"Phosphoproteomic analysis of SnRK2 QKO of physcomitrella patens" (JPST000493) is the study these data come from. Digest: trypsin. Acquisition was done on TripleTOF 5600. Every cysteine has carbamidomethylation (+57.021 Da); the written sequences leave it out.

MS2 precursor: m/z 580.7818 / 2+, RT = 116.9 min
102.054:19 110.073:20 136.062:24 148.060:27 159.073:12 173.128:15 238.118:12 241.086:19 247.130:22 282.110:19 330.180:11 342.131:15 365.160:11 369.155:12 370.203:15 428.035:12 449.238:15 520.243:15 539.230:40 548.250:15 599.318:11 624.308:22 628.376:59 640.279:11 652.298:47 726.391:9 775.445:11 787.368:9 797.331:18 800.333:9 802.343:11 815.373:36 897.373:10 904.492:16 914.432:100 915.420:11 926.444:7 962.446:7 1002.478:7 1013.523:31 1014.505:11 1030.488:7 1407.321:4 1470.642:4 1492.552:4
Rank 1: SAENHLYVVE
Confidence in the match: firm, 99%
Modifications: none; Calculated monoisotopic mass: 1159.5510 Da; Precursor mass error: -1.6 ppm; Share of listed intensity explained: 46%; Bonds covered: 6 of 9; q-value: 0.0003; Termini: one end was not made by the enzyme
Peaks accounted for:
102.054 19 immonium E
110.073 20 immonium H
136.062 24 ?
148.060 27 y1
159.073 12 ?
173.128 15 ?
238.118 12 ?
241.086 19 ?
247.130 22 y2
282.110 19 ?
330.180 11 ?
342.131 15 ?
365.160 11 ?
369.155 12 ?
370.203 15 ?
428.035 12 ?
449.238 15 ?
520.243 15 ?
539.230 40 b5
548.250 15 ?
599.318 11 ?
624.308 22 a6
628.376 59 ?
640.279 11 ?
652.298 47 b6
726.391 9 ?
775.445 11 ?
787.368 9 a7
797.331 18 ?
800.333 9 ?
802.343 11 ?
815.373 36 b7
897.373 10 ?
904.492 16 ?
914.432 100 b8
915.420 11 ?
926.444 7 ?
962.446 7 ?
1002.478 7 y8
1013.523 31 b9
1014.505 11 ?
1030.488 7 ?
1407.321 4 ?
1470.642 4 ?
1492.552 4 ?